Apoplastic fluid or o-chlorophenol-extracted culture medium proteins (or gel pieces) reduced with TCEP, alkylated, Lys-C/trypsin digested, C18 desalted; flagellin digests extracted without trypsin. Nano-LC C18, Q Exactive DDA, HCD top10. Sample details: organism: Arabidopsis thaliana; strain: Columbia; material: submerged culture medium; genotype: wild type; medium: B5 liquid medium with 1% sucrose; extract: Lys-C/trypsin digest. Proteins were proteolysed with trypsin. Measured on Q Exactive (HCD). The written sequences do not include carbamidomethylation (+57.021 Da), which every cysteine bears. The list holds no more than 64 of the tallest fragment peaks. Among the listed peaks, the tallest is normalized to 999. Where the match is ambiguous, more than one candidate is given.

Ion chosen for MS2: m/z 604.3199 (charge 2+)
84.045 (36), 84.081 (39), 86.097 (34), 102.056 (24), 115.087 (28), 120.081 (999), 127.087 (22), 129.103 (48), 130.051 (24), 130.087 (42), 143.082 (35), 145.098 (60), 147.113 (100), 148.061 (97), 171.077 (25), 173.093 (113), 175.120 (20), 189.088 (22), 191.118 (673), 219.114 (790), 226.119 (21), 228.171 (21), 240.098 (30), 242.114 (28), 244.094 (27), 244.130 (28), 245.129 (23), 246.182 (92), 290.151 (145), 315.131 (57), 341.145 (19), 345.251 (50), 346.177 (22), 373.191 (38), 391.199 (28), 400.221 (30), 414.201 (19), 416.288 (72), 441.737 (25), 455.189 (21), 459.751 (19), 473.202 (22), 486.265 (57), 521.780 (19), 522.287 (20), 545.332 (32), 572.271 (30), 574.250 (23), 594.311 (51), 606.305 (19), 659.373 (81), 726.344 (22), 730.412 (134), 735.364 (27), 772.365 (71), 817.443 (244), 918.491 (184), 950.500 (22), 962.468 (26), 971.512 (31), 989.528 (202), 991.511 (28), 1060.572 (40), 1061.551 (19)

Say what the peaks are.
immonium E-H2O 84.045 | immonium K-NH3 84.081 | immonium E 102.056 | int. AA-CO 115.087 | immonium F 120.081 | y1-H2O 129.103 | y1-NH3 130.087 | int. AA 143.082 | int. AT-CO 145.098 | y1 147.113 | int. TS-H2O 171.077 | int. AT 173.093 | int. TS 189.088 | a2 191.118 | b2 219.114 | int. AAT-H2O 226.119 | y2-H2O 228.171 | int. NE 244.094 | int. AAT 244.130 | y2 246.182 | b3 290.151 | int. ANE 315.131 | y3 345.251 | b4-H2O 373.191 | b4 391.199 | y8-H2O++ 400.221 | int. NEAV 414.201 | y4 416.288 | y9++ 459.751 | y10-H2O++ 486.265 | y11-H2O++ 521.780 | y5 545.332 | y6 659.373 | y7 730.412 | y8 817.443 | y9 918.491 | b10 962.468 | y10-H2O 971.512 | y10 989.528 | y11 1060.572

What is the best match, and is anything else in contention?
- FAATSANEAVVK [confident]